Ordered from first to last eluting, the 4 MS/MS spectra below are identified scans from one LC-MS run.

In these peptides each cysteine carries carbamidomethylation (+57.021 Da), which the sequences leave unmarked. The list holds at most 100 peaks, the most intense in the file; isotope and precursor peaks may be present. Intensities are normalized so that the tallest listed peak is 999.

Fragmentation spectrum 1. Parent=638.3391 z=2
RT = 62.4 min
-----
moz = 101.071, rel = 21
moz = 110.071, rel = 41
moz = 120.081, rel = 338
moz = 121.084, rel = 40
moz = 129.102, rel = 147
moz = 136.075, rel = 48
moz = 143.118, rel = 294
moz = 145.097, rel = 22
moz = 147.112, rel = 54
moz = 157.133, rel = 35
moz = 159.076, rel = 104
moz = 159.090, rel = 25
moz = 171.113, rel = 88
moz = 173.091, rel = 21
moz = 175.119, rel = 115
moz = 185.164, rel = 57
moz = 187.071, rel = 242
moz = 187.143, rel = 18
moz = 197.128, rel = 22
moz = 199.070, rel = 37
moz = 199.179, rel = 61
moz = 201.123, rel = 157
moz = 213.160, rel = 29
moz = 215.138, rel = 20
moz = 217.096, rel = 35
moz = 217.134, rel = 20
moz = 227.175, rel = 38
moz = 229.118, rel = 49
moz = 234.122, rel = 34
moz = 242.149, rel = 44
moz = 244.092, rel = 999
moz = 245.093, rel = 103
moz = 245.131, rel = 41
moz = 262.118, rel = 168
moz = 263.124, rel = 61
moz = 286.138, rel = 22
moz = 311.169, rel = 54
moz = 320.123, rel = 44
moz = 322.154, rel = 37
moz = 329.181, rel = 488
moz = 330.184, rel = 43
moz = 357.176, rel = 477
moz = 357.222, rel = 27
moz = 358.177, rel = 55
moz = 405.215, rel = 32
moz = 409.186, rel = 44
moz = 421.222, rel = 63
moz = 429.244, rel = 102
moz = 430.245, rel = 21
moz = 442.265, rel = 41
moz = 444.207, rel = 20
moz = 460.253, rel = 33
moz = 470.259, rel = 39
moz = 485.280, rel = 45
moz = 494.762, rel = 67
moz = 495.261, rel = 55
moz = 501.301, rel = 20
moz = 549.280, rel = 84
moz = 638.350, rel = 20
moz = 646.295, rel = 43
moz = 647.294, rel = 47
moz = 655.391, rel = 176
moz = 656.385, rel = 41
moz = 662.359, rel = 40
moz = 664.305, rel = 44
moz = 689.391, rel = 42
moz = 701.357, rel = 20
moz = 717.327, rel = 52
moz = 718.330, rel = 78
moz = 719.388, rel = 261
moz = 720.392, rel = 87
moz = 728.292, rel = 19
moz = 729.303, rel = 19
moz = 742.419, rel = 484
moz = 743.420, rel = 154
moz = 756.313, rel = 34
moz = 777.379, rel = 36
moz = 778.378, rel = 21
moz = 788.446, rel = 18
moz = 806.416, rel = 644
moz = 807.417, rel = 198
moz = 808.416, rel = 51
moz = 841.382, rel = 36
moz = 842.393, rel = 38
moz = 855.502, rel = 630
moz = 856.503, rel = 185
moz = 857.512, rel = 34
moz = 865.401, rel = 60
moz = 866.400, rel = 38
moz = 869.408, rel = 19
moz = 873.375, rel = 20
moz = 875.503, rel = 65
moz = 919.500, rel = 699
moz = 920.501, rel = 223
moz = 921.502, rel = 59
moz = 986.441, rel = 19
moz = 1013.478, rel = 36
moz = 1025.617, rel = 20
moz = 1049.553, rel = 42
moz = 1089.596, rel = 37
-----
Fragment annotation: y(1) +R 175.119, y(2) +M[Oxidation] 322.154, y(3) +V 421.222, y(4) +Q 549.280, y(5) +L 662.359, y(6) +G 719.388, y(7) +S 806.416, y(8) +I 919.500, y(8)++ 460.253, y(10) +GI 1089.596, b(2) +DA 187.071, b(3) +G 244.092, b(4) +I 357.176, b(5) +I 470.259, y(3)-CH4SO 357.222, y(4)-CH4SO 485.280, y(6)-CH4SO 655.391, y(7)-CH4SO 742.419, y(8)-CH4SO 855.502, a(2) 159.076, a(4) 329.181, a(5) 442.265, internal GI-CO 143.118, internal GI 171.113, internal II-CO 199.179, internal IS 201.123, internal II 227.175, internal LQ 242.149, immonium Q 101.071, b(3) isotope 245.093, a(4) isotope 330.184, b(4) isotope 358.177, y(6) isotope 720.392, y(7)-CH4SO isotope 743.420, y(7) isotope 807.417, y(7) 2nd isotope 808.416, y(8)-CH4SO isotope 856.503, y(8)-CH4SO 2nd isotope 857.512, y(8) isotope 920.501, y(8) 2nd isotope 921.502
Proposed sequence: DAGIISGLQVM[Oxidation]R
Confidence: confident, 99%
Elemental formula: C53H94N16O18S
Backbone bonds with an ion: 10 of 11
Neutral mass: 1274.664 Da

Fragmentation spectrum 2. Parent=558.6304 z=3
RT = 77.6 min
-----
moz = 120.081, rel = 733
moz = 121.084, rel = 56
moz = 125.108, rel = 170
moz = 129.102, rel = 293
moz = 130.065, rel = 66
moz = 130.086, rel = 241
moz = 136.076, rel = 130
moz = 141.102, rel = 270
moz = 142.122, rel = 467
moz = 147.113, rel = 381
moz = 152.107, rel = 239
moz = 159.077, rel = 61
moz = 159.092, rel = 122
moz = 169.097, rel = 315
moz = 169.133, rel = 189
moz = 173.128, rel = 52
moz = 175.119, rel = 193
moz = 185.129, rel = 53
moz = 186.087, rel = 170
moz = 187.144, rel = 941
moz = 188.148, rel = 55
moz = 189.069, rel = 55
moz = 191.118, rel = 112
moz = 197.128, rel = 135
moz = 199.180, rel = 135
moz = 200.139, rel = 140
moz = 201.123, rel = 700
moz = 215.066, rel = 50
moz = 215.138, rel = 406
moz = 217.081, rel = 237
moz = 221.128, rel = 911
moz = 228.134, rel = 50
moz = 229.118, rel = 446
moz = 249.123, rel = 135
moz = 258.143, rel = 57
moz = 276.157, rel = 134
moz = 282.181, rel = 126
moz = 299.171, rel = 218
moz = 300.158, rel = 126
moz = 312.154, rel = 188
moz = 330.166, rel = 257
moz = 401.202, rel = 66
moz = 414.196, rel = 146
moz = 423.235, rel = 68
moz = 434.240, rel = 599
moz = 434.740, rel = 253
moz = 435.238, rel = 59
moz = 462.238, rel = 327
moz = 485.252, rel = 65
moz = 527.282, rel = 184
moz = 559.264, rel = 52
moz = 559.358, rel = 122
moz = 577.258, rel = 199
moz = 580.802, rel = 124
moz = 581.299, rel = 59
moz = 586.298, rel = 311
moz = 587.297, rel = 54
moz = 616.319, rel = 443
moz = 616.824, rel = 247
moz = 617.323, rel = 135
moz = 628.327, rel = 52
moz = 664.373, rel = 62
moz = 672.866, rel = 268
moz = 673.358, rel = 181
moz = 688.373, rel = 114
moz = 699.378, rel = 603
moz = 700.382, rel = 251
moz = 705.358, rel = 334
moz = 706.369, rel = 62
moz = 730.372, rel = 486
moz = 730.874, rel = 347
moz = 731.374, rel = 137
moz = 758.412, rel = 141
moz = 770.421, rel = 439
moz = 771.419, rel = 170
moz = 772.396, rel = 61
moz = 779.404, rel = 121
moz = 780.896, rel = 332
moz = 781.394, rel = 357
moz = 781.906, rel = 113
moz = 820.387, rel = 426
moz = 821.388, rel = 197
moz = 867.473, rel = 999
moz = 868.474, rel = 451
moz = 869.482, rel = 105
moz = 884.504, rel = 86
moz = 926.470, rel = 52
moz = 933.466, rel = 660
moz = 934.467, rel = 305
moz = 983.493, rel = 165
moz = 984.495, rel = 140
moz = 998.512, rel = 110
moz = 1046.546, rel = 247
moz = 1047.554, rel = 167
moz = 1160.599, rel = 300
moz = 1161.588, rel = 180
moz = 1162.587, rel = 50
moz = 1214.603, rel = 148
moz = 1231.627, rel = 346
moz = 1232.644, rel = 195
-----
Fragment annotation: y(1) +K 147.113, y(2) +E 276.157, y(3) +W 462.238, y(4) +D 577.258, y(5) +K 705.358, y(6) +D 820.387, y(7) +L 933.466, y(8) +L 1046.546, y(9) +N 1160.599, y(9)++ 580.802, y(10) +A 1231.627, y(10)++ 616.319, y(11)++ +I 672.866, y(12)++ +D 730.372, y(13)++ +T 780.896, b(2) +LT 215.138, b(3) +D 330.166, b(6) +IAN 628.327, y(1)-H2O 129.102, y(1)-NH3 130.086, y(2)-H2O 258.143, y(2)-NH3++ 130.065, y(10)-NH3 1214.603, y(13)-NH3++ 772.396, b(2)-H2O 197.128, b(3)-H2O 312.154, a(2) 187.144, internal IAN 299.171, internal DIA 300.158, internal TDIA 401.202, internal DIAN 414.196, immonium W 159.092, a(2) isotope 188.148, y(9)++ isotope 581.299, y(10)++ isotope 616.824, y(10)++ 2nd isotope 617.323, y(12)++ isotope 730.874, y(12)++ 2nd isotope 731.374, y(13)++ isotope 781.394, y(6) isotope 821.388, y(7) isotope 934.467, y(8) isotope 1047.554
Proposed sequence: LTDIANLLDKDWEK
Confidence: confident, 99%
Elemental formula: C75H120N18O25
Backbone bonds with an ion: 13 of 13
Neutral mass: 1672.869 Da
Another precursor seems to contribute: TFPALTYFR, charge 2, m/z 558.30; its peaks: y(1) 175.119, b(2) 249.123, y(3) 485.252, y(4) 586.298, y(5) 699.378, y(6) 770.421, y(7) 867.473

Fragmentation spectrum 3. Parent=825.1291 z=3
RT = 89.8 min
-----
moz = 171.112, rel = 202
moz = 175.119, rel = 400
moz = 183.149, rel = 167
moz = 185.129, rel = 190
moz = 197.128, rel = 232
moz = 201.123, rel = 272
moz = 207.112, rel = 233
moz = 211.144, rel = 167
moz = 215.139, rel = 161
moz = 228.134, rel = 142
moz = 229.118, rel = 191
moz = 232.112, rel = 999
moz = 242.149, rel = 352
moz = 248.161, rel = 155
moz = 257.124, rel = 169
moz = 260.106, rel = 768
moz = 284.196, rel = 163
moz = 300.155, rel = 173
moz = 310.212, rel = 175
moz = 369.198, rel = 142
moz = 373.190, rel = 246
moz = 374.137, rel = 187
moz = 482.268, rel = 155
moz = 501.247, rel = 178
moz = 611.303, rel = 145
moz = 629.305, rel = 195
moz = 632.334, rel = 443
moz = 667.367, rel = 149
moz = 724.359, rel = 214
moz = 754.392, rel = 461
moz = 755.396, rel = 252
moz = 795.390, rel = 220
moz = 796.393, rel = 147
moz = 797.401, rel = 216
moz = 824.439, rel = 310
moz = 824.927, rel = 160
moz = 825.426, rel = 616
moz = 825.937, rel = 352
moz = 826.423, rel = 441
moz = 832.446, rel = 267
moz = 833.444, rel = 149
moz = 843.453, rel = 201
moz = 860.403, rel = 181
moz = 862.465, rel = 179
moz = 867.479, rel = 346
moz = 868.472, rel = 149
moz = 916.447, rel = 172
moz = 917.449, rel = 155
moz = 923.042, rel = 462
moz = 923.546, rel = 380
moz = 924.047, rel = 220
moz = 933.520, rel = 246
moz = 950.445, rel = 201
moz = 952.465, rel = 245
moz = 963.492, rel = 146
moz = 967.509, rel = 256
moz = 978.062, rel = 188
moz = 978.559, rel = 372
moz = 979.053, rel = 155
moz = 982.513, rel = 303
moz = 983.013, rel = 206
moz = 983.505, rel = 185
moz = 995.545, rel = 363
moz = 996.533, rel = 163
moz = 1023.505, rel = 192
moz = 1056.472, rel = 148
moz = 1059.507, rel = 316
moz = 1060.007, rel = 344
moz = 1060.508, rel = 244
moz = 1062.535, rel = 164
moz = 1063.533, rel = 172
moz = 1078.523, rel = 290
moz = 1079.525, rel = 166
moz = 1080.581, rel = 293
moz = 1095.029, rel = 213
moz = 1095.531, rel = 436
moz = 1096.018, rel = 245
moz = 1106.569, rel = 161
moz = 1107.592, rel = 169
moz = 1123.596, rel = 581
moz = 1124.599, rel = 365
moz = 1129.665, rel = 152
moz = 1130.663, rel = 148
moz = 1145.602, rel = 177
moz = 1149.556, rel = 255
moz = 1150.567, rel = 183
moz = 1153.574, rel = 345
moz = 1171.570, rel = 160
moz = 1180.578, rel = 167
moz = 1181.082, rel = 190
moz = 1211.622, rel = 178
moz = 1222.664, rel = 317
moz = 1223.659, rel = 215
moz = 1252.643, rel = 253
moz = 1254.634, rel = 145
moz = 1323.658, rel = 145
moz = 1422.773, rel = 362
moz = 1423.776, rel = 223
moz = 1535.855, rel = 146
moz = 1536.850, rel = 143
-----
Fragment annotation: y(1) +R 175.119, y(3) +GH 369.198, y(6) +ANL 667.367, y(7) +S 754.392, y(8) +L 867.479, y(9) +Q 995.545, y(10) +Q 1123.596, y(11) +V 1222.664, y(13) +SL 1422.773, y(14) +L 1535.855, y(17)++ +PVL 923.042, b(2) +CV 260.106, b(3) +L 373.190, b(4) +Q 501.247, b(5) +Q 629.305, y(10)-NH3 1106.569, y(18)-H2O++ 978.062, y(18)-NH3++ 978.559, b(5)-H2O 611.303, a(2) 232.112, internal PVL 310.212, y(7) isotope 755.396, y(17)++ isotope 923.546, y(17)++ 2nd isotope 924.047, y(18)-NH3++ isotope 979.053, y(10) isotope 1124.599, y(11) isotope 1223.659, y(13) isotope 1423.776, y(14) isotope 1536.850
Proposed sequence: CVLQQPVLLSLVQQLSANLGHR
Confidence: confident, 99%
Elemental formula: C108H185N33O31S
Backbone bonds with an ion: 14 of 21
Neutral mass: 2472.365 Da
Another precursor seems to contribute: LIAEHQAVAFMLADMSIGVETAR, charge 3, m/z 825.09; its peaks: y(6) 632.334, y(8) 832.446, b(9) 933.520, y(9) 963.492, y(10) 1078.523, b(10) 1080.581, y(11) 1149.556, b(11) 1211.622

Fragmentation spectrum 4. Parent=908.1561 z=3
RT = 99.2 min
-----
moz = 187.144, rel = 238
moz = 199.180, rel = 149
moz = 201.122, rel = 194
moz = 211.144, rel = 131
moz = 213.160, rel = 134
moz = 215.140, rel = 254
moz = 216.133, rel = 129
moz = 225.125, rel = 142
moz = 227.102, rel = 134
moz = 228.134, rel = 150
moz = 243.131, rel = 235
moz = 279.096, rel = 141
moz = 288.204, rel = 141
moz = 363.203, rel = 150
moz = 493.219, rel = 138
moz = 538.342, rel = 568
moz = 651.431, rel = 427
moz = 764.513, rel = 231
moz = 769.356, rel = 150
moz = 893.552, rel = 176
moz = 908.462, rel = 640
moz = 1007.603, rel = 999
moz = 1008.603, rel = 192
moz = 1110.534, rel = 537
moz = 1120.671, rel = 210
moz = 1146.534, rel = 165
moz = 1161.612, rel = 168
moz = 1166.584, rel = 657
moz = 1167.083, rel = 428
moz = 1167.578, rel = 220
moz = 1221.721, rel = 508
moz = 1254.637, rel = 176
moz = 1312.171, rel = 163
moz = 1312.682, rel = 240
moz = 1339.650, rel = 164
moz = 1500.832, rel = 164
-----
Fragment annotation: y(2) +LR 288.204, y(4) +HL 538.342, y(5) +I 651.431, y(6) +I 764.513, y(7) +E 893.552, y(8) +N 1007.603, y(9) +I 1120.671, y(10) +T 1221.721, b(2) +SK 216.133, b(3) +F 363.203, b(6) +ENY 769.356, b(9) +VLE 1110.534, internal TI-CO 187.144, internal VL 213.160, internal TI 215.140, internal IN 228.134, internal LE 243.131, internal DY 279.096, y(8) isotope 1008.603
Proposed sequence: SKFENYVLEIDYTINEIIHLLR
Confidence: confident, 99%
Elemental formula: C126H196N30O37
Backbone bonds with an ion: 12 of 21
Neutral mass: 2721.446 Da

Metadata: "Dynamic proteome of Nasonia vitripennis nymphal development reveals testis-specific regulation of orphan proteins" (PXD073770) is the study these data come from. The sample originates from Nasonia vitripennis. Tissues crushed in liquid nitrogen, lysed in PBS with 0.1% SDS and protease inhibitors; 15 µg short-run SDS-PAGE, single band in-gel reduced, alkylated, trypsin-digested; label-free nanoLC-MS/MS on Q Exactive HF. Proteolytic enzyme: trypsin. What were the spectra measured on? Q Exactive HF.